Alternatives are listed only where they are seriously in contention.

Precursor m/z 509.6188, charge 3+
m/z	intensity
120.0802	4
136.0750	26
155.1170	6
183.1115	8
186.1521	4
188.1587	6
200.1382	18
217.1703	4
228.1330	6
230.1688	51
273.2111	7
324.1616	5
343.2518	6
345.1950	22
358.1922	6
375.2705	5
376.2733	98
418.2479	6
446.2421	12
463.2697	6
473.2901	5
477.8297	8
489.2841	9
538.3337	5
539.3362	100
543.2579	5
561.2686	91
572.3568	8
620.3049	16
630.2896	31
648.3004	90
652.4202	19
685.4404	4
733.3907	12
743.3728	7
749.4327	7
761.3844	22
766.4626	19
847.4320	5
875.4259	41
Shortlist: {"(tmt)-DTDSINLYK(tmt)": "confident"}
Modified residues: a TMT 6/10/11-plex tag on the N-terminus and a TMT 6/10/11-plex tag on K9
Molecular formula: C62[13C]8H113N13[15N]2O22
Calculated monoisotopic mass: 1525.8394 Da
Error: -3.1 ppm
Bonds covered: 8 of 8
Neutral mass: 1525.835 Da
Assigned peaks: 376.27 is y1, 539.34 is y2, 652.42 is y3, 766.46 is y4, 345.20 is b1, 446.24 is b2, 561.27 is b3, 648.30 is b4, 761.38 is b5, 875.43 is b6, 749.43 is y4-NH3, 543.26 is b3-H2O, 630.29 is b4-H2O, 743.37 is b5-H2O, 418.25 is a2, 620.30 is a4, 733.39 is a5, 847.43 is a6, 200.14 is int. IN-CO, 228.13 is int. IN, 136.08 is immonium Y, 230.17 is whole tag

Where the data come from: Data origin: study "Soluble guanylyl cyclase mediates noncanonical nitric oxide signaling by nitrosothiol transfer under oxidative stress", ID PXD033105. The study covers Mus musculus and Rattus norvegicus. Proteins digested with trypsin, TMT 10-plex labelled, pooled, high-pH RP fractionated; biotinylated (formerly S-nitrosated) peptides enriched by avidin affinity; nano-LC C18 on Orbitrap, data-dependent CID MS/MS. Protease: trypsin. Spectra from Q Exactive HF.